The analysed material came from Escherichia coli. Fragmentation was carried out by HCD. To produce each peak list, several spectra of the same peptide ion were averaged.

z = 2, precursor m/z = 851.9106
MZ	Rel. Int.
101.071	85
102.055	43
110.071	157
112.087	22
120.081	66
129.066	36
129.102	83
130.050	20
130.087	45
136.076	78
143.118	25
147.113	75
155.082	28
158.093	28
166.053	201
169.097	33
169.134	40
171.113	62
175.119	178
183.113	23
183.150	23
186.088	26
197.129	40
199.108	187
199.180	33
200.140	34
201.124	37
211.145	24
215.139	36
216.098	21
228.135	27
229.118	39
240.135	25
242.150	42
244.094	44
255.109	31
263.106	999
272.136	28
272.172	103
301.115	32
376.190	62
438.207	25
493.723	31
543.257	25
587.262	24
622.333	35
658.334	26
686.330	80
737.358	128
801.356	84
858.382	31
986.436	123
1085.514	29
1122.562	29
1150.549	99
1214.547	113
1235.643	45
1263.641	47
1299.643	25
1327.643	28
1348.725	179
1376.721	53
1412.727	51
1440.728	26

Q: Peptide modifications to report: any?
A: Yes. Modification(s): oxidation on M4, deamidation on N7 and oxidation on M15.

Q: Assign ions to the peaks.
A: immonium Q = 101.071; immonium E = 102.055; immonium R-NH3 = 112.087; int. AV-CO = 143.118; int. GQ-CO = 158.093; y1 = 166.053; int. AV = 171.113; int. LP-CO = 183.150; int. GQ = 186.088; y2-CH4SO = 199.108; int. QV-CO = 200.140; int. VE-CO = 201.124; int. LP = 211.145; int. QV = 228.135; int. VE = 229.118; b2-NH3 = 255.109; y2 = 263.106; b2 = 272.136; int. N(+0.98)GQ = 301.115; y3 = 376.190; b9^2+ = 493.723; b10^2+ = 543.257; b5 = 587.262; b6-CH4SO = 622.333; a6 = 658.334; b6 = 686.330; b7-CH4SO = 737.358; b7 = 801.356; b8 = 858.382; b9 = 986.436; b10 = 1085.514; b11-CH4SO = 1150.549; b11 = 1214.547; b12-CH4SO = 1263.641; a12 = 1299.643; b12 = 1327.643; b13-CH4SO = 1376.721; a13 = 1412.727; b13 = 1440.728

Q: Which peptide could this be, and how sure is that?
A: {"DRPM(+15.99)AVN(+0.98)GQVEILPM(+15.99)": "99%"}

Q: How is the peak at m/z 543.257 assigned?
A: Peak m/z 543.257 -> b10^2+: the first 10 residues (DRPMAVNGQV), charge 2+.

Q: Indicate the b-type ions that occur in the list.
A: b2, b5, b6, b7, b8, b9, b10, b11, b12 and b13.